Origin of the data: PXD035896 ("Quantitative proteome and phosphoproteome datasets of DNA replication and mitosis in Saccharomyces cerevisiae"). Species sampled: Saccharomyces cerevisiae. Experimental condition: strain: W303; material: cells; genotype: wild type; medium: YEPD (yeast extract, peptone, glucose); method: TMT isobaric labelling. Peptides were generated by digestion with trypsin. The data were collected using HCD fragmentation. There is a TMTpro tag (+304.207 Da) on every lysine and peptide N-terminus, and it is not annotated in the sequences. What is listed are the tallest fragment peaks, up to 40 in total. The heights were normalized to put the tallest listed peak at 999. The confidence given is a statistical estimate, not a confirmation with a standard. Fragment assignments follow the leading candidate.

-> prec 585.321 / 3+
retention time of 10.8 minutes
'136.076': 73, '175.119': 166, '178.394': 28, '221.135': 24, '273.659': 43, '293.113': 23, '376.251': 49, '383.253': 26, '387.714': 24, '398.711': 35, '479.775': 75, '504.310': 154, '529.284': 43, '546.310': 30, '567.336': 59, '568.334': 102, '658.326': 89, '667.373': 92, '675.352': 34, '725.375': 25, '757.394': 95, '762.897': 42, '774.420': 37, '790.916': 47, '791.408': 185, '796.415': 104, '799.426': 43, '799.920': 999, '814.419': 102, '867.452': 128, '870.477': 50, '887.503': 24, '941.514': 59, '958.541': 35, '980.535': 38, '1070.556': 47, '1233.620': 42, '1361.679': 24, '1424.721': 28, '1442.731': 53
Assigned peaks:
* 175.12 = y1
* 546.31 = y4
* 273.66 = y4²⁺
* 675.35 = y5
* 774.42 = y6
* 387.71 = y6²⁺
* 887.50 = y7
* 958.54 = y8
* 479.78 = y8²⁺
* 376.25 = b1
* 504.31 = b2
* 667.37 = b3
* 796.42 = b4
* 867.45 = b5
* 980.54 = b6
* 529.28 = y4-NH3
* 658.33 = y5-NH3
* 757.39 = y6-NH3
* 870.48 = y7-NH3
* 941.51 = y8-NH3
* 1070.56 = y9-NH3
* 1233.62 = y10-NH3
* 1361.68 = y11-NH3
* 293.11 = int YE
* 136.08 = immonium Y
Best candidate: AQYEALVETNRR
Posterior probability: 99%
Alternatives: none
Modifications: only the fixed ones | Monoisotopic mass: 1752.9443 Da | Explained intensity: 47% | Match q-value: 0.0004 | Neutral mass: 1752.941 Da | Order not shown by the fragments: T9-R11